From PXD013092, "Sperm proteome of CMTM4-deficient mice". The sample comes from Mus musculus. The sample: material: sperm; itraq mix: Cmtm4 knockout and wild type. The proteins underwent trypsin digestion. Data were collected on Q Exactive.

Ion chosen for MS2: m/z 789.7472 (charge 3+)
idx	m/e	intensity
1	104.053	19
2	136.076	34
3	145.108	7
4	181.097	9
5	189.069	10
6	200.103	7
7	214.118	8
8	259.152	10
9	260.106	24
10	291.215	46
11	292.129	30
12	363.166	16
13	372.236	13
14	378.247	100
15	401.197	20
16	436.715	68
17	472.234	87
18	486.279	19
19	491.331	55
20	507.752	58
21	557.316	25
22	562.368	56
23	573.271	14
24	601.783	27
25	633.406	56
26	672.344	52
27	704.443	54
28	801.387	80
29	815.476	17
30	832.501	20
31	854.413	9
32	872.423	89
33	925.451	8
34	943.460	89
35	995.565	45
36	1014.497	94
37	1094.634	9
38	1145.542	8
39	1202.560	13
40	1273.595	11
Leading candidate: [+144.1021]-NINADEAAAMGAVYQAAALSK[+144.1021] (0.99)
Precursor error: +2.3 ppm; Backbone bonds with an ion: 20 of 20; Protein match: Hypoxia up-regulated protein 1 (Hyou1, Q9JKR6); Location: 408-428; Species: Mus musculus
Annotated peaks:
291.215	y1
378.247	y2
491.331	y3
562.368	y4
633.406	y5
704.443	y6
832.501	y7
995.565	y8
1094.634	y9
259.152	b1
372.236	b2
486.279	b3
557.316	b4
672.344	b5
801.387	b6
872.423	b7
943.460	b8
1014.497	b9
1145.542	b10
1202.560	b11
1273.595	b12
815.476	y7-NH3
854.413	b7-H2O
925.451	b8-H2O
189.069	internal MG
200.103	internal QA
214.118	internal AAA
260.106	internal AMG
292.129	internal YQ
363.166	internal YQA
104.053	Imm-M
136.076	Imm-Y
145.108	tag ion